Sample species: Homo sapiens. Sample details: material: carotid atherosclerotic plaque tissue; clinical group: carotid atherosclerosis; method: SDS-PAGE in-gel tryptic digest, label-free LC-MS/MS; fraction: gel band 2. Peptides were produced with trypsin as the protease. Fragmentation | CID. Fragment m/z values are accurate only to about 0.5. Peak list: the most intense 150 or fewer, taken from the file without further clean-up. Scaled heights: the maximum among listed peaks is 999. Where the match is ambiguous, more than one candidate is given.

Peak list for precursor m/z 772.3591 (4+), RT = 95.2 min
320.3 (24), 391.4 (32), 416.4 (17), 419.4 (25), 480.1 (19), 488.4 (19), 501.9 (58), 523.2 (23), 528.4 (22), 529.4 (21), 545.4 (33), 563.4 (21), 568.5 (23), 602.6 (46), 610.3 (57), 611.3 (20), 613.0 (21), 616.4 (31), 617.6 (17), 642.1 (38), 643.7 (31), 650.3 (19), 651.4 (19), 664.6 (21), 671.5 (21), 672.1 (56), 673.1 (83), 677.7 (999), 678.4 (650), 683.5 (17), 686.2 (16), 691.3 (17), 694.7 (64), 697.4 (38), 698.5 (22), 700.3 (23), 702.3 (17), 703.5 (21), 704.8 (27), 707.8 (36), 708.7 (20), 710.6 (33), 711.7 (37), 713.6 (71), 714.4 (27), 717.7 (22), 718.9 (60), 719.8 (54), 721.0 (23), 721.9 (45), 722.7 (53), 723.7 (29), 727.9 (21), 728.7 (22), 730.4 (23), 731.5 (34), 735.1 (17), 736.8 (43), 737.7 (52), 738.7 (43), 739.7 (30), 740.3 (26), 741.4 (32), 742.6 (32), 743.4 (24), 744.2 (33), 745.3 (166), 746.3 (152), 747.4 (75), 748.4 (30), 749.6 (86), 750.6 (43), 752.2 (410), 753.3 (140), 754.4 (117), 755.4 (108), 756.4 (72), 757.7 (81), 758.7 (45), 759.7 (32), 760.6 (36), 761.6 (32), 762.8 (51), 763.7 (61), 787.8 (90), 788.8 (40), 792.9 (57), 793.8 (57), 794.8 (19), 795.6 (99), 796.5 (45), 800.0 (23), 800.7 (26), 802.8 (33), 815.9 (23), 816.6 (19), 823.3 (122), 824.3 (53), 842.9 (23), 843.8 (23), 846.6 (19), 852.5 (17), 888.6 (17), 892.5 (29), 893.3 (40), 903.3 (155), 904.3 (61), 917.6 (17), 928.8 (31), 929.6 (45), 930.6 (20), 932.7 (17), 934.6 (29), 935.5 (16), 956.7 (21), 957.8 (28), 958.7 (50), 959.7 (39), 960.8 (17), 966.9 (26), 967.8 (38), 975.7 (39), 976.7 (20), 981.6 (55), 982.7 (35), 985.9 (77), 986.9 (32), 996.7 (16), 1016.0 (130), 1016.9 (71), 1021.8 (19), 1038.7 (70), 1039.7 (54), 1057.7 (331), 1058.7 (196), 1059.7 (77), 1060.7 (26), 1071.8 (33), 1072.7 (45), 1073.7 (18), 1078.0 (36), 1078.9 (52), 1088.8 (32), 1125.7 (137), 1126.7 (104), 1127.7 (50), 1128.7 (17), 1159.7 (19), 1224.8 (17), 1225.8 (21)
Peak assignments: 677.7 is y18^3, 752.2 is y13^2, 1057.7 is b8, 1058.7 is b8 isotope, 903.3 is y16^2, 1016.0 is b17^2 or y18^2, 823.3 is y15^2, 787.8 is y14^2, 757.7 is b12^2, 697.4 is y6, 698.5 is y6 isotope
Interpretation: KLYDYC[Carbamidomethyl]DVPQC[Carbamidomethyl]AAPSFDC[Propionamide]GKPQVEPK, less likely
Neutral mass: 3085.407 Da